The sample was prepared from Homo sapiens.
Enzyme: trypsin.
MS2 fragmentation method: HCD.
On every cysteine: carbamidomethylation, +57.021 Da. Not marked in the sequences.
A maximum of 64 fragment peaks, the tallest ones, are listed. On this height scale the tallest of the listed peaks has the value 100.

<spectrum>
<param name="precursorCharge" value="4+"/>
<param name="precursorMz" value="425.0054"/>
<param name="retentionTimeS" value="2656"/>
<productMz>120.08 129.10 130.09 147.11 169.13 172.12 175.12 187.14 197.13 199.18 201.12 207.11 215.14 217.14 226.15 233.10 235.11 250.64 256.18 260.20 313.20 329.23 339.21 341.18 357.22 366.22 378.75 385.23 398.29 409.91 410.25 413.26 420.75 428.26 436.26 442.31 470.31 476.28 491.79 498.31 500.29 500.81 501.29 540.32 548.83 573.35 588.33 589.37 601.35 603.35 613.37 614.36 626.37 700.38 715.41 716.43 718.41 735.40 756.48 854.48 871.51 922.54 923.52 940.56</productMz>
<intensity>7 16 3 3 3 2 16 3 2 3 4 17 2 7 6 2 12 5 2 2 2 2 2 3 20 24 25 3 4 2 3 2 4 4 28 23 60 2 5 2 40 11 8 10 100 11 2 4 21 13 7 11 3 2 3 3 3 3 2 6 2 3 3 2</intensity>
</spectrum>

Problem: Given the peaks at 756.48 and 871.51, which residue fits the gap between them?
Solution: Between the peaks lies a gap of 115.03, matching aspartate (D), for which the residue mass is 115.03.

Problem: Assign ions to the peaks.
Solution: [(175.12, "y1"), (215.14, "y5+++"), (756.48, "y6"), (378.75, "y6++"), (871.51, "y7"), (436.26, "y7++"), (548.83, "y9++"), (366.22, "y9+++"), (614.36, "y10++"), (409.91, "y10+++"), (256.18, "b2"), (357.22, "b3"), (470.31, "b4"), (601.35, "b5"), (385.23, "y3-NH3"), (498.31, "y4-NH3"), (626.37, "y5-NH3"), (854.48, "y7-NH3"), (491.79, "y8-NH3++"), (540.32, "y9-NH3++"), (339.21, "b3-H2O"), (329.23, "a3"), (442.31, "a4"), (573.35, "a5"), (420.75, "p-NH3++++"), (201.12, "int. VT"), (226.15, "int. PK"), (341.18, "int. PKD")]

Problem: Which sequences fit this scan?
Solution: RVTIMPKDIQLARR (confidence 0.99)

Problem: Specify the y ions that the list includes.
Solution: y1, y5, y6, y7, y9 and y10.

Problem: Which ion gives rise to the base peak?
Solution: The peak at m/z 548.83 belongs to y9++, i.e. the last 9 residues (PKDIQLARR), charge 2+.